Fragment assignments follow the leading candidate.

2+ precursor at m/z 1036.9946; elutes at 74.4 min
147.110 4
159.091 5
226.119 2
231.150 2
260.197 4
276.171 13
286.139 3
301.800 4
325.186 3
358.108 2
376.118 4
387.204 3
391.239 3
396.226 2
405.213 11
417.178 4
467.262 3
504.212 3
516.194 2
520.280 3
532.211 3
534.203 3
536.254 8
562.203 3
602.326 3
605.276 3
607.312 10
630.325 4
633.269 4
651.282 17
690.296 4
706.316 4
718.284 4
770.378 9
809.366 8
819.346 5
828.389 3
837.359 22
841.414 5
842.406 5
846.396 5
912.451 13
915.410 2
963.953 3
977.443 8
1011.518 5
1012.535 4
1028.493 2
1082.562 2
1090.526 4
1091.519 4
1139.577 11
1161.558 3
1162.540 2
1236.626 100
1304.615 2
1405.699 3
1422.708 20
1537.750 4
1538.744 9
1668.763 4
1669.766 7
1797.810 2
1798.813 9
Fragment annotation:
260.197  y2
391.239  y3
520.280  y4
607.312  y5
770.378  y6
841.414  y7
912.451  y8
1011.518  y9
1082.562  y10
1139.577  y11
1236.626  y12
1422.708  y13
1537.750  y14
1668.763  y15
1797.810  y16
276.171  b2
405.213  b3
536.254  b4
651.282  b5
837.359  b6
963.953  b17^2+
387.204  b3-18
633.269  b5-18
819.346  b6-18
809.366  a6
1028.493  parent-17^2+
226.119  internal PGA
325.186  internal PGAV
358.108  internal EMD-18
376.118  internal EMD
396.226  internal PGAVA
467.262  internal PGAVAA
504.212  internal KEMD
159.091  imm. W
1669.766  y15 isotope
Top hit: FKEMDWPGAVAAYSEMIK
Confidence in the match: confident, 99%
Modifications: none
Precursor error: -0.0 ppm
Explained intensity: 74%
Bonds covered: 16 of 17
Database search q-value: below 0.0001
Residues the ladder does not order: F1-K2

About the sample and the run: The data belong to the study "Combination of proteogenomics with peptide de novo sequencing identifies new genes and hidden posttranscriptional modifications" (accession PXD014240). The sample comes from Sordaria macrospora. Sample details: strain: R19027 (wild type); genotype: wild type; genome: PRJNA391581; material: mycelium; time: 7 days; medium: BMM liquid medium; method: trypsin digestion, pH 8. Digestion: trypsin.